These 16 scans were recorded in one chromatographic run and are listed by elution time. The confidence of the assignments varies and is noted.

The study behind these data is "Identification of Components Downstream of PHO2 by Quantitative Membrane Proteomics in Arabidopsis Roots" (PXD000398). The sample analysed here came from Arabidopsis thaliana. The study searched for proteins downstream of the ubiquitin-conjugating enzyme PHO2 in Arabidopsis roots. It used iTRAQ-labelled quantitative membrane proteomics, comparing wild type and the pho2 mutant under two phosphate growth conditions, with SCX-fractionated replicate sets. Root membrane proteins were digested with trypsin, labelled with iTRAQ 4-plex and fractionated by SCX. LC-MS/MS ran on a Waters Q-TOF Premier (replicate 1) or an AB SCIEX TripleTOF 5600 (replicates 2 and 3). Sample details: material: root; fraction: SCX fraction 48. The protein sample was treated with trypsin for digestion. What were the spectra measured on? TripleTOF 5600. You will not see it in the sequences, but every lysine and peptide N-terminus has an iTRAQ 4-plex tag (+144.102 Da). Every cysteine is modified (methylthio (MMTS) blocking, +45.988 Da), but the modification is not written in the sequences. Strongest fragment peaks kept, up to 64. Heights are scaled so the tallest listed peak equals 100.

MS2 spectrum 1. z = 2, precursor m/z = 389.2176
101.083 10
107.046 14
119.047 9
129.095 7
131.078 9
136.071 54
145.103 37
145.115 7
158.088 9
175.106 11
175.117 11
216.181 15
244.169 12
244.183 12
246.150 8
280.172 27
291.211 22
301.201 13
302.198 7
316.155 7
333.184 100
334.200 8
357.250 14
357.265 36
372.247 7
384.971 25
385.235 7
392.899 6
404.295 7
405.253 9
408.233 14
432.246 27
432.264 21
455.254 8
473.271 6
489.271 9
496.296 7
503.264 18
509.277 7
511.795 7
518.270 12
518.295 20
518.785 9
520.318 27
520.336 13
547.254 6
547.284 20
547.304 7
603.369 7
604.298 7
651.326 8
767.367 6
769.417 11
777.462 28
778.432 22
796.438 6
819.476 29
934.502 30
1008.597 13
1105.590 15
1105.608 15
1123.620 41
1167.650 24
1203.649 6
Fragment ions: no assignments
Interpretation: no reliable match

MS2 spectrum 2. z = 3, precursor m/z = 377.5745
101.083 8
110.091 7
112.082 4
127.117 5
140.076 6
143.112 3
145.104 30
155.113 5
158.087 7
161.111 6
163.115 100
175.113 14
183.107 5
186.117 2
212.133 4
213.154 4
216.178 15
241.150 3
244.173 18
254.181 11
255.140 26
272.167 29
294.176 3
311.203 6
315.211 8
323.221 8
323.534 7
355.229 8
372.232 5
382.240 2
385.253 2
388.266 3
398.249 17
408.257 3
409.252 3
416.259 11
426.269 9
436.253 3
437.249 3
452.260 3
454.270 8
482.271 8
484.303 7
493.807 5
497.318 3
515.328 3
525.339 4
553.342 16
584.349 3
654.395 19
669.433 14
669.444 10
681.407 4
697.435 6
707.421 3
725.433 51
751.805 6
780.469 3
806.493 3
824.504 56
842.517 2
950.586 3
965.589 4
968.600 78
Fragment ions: no assignments
Interpretation: no confident match

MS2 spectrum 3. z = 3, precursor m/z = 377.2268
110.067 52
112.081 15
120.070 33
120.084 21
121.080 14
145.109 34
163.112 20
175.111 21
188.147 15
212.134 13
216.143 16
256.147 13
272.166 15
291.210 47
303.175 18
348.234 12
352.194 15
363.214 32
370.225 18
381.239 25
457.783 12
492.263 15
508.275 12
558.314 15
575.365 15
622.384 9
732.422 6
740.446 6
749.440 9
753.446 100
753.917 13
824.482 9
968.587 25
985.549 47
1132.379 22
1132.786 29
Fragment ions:
y1 +K: 291.210
y2 +G: 348.234
y5 +GIG: 575.365
b1 +A: 216.143
b3 +GP: 370.225
a1: 188.147
tag ion: 145.109
Interpretation: AGPANGIGGK - 0.55

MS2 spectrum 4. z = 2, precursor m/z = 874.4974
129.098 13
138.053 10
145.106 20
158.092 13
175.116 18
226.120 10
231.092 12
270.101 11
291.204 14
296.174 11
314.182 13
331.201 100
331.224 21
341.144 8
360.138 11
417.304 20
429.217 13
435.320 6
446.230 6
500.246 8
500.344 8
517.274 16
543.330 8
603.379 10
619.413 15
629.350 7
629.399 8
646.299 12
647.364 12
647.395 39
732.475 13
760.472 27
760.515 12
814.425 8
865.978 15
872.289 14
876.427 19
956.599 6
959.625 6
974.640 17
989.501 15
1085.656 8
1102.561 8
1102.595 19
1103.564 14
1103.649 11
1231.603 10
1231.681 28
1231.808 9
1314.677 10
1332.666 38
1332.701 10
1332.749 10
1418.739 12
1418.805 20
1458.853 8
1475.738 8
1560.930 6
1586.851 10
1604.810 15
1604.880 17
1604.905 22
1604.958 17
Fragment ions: no assignments
Interpretation: no peptide assigned

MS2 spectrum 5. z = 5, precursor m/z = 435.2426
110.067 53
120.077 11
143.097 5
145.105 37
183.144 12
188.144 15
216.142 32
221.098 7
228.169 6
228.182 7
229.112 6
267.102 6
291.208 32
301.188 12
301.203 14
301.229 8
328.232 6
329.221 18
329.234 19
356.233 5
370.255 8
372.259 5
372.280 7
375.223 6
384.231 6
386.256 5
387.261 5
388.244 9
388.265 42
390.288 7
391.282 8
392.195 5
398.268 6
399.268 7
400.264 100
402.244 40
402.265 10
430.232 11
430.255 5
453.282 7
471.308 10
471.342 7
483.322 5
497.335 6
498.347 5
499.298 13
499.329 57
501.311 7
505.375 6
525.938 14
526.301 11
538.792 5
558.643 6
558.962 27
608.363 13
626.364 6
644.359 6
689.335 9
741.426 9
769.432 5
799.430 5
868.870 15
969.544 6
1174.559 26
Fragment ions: no assignments
Interpretation: unassigned

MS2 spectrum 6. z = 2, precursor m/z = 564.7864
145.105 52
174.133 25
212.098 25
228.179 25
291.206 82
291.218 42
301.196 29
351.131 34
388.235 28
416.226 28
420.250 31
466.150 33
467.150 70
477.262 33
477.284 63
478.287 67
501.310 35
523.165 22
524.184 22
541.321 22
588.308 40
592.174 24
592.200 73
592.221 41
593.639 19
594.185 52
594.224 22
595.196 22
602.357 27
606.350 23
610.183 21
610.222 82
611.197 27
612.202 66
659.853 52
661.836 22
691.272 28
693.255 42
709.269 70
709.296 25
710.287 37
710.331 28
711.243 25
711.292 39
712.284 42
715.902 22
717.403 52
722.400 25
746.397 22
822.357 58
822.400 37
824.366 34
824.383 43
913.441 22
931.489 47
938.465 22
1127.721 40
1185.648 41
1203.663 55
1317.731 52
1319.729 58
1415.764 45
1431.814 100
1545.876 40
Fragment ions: no assignments
Interpretation: unidentified

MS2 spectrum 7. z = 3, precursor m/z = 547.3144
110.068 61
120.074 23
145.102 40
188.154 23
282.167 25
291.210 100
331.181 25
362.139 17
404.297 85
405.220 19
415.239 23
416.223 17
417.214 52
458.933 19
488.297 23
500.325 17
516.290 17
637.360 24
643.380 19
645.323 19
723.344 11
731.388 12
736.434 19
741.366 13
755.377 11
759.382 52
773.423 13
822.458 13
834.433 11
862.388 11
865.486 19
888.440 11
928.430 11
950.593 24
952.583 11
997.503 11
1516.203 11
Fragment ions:
y1 +K: 291.210
y2 +L: 404.297
b3 +ASN: 417.214
b4 +V: 516.290
b5 +E: 645.323
b6 +N: 759.382
b6-H2O: 741.366
a1: 188.154
immonium H: 110.068
Interpretation: ASNVENINHLLK - 0.85
Molecular formula: C66[13C]6H122N20[15N]2O21

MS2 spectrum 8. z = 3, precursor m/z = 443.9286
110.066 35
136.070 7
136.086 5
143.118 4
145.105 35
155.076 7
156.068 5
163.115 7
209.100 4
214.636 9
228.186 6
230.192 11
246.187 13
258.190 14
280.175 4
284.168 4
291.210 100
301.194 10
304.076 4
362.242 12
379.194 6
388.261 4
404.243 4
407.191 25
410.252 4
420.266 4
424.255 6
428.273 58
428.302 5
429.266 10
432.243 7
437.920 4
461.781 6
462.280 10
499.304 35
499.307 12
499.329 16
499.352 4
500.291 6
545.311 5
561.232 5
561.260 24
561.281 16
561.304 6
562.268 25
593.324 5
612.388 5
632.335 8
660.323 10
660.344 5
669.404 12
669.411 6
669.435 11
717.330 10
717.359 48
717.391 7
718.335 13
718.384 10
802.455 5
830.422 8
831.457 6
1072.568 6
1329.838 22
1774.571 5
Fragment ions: no assignments
Interpretation: no peptide assigned

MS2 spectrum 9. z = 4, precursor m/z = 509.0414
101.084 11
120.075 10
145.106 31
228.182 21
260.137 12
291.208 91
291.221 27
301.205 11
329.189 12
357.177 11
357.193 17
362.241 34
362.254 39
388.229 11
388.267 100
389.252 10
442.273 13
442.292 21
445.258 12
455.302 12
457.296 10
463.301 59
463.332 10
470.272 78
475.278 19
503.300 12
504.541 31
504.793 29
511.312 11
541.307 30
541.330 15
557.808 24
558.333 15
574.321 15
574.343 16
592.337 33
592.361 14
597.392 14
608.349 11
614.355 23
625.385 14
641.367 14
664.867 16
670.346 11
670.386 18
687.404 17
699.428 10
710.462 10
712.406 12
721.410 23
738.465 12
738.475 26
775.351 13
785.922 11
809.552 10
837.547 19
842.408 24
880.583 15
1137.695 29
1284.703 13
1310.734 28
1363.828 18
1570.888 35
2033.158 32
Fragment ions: no assignments
Interpretation: no reliable match

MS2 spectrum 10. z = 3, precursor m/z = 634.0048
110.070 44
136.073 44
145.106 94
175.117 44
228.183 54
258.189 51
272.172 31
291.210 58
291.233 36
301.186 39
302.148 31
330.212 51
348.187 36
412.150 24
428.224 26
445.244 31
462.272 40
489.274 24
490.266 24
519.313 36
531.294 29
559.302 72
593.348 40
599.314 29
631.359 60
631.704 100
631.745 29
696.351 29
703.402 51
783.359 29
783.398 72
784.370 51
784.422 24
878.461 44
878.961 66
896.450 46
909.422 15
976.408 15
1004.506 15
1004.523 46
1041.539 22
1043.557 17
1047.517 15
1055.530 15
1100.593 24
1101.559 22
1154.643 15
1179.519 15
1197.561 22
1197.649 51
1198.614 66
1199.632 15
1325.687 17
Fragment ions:
y1 +R: 175.117
y2 +P: 272.172
y5 +FYN: 696.351
y7 +IS: 896.450
y10(2+) +PGF: 599.314
b4: 703.402
b7 +PGF: 1004.523
y7-H2O: 878.461
b8-NH3: 1100.593
Interpretation: NDGKPGFISFYNPR - 0.50

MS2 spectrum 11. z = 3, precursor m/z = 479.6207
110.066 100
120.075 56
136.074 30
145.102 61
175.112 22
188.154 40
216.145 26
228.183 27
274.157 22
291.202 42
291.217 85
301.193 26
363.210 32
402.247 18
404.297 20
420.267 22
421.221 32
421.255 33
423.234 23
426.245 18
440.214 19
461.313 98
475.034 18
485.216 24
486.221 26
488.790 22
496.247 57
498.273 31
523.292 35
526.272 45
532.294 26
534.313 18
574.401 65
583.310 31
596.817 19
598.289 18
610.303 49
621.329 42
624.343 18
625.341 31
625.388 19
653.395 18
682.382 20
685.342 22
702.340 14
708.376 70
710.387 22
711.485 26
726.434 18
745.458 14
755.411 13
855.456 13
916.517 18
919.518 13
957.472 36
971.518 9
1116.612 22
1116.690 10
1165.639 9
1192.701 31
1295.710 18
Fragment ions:
y1 +K: 291.217
y2 +L: 404.297
y3 +G: 461.313
y4 +L: 574.401
b1 +A: 216.145
b2 +F: 363.210
b3 +Y: 526.272
b4 +V: 625.341
b5-H2O: 708.376
a1: 188.154
a3: 498.273
int(HLGL): 421.255
immonium Y: 136.074
Interpretation: AFYVTHLGLK - 0.98
Molecular formula: C64[13C]6H109N15[15N]2O15

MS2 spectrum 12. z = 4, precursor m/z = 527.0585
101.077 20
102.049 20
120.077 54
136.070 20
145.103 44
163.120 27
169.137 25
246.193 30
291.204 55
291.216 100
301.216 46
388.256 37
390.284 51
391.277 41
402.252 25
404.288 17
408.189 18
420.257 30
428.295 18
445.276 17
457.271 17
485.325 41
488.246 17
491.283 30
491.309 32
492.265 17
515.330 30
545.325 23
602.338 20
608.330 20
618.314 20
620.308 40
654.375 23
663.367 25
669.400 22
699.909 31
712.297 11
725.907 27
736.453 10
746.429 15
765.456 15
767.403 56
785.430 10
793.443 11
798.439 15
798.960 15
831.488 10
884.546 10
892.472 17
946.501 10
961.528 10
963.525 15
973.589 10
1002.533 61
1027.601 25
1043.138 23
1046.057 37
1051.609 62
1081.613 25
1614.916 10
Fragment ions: no assignments
Interpretation: no peptide assigned

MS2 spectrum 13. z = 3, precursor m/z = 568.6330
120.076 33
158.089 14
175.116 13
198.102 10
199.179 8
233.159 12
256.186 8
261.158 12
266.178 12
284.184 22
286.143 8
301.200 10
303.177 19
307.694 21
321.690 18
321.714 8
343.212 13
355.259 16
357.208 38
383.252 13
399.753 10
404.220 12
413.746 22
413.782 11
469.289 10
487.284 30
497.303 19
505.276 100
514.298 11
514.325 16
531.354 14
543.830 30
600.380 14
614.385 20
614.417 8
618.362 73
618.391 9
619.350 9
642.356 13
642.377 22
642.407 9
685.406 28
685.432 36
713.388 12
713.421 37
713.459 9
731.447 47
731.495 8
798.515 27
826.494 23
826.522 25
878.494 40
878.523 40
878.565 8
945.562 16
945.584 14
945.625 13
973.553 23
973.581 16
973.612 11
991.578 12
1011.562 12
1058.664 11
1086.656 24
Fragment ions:
y1 +R: 175.116
y2 +Q: 303.177
b5: 642.356
b6 +A: 713.388
b7 +L: 826.494
a2: 343.212
Interpretation: EPITGALSMEDLQR - 0.35

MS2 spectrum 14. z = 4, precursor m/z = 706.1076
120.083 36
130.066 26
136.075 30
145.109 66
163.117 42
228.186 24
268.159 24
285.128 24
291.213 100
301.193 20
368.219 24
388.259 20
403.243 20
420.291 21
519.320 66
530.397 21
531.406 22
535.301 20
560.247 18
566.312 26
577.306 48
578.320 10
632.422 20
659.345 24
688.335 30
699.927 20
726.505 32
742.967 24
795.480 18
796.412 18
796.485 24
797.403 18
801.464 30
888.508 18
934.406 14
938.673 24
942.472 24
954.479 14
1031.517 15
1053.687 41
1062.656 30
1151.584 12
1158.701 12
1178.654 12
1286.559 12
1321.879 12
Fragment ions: no assignments
Interpretation: none found

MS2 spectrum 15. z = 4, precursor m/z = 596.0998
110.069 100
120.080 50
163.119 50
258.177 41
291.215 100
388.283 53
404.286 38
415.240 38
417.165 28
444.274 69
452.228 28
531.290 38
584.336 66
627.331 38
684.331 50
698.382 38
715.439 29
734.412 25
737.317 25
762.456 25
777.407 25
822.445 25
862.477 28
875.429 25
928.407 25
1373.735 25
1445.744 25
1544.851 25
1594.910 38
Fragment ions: no assignments
Interpretation: no confident match

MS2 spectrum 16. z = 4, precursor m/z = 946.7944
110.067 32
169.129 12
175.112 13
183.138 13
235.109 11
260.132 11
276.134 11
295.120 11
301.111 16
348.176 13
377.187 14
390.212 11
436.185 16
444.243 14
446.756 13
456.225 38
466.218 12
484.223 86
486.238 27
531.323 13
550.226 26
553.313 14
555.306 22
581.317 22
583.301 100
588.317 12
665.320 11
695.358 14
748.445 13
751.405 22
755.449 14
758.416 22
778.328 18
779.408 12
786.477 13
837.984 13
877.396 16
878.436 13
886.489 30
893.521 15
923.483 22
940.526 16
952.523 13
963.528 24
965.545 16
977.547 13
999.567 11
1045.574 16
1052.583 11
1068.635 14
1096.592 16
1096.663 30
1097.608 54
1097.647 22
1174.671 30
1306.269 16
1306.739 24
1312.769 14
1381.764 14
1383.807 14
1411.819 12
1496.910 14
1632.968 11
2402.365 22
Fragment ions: no assignments
Interpretation: unknown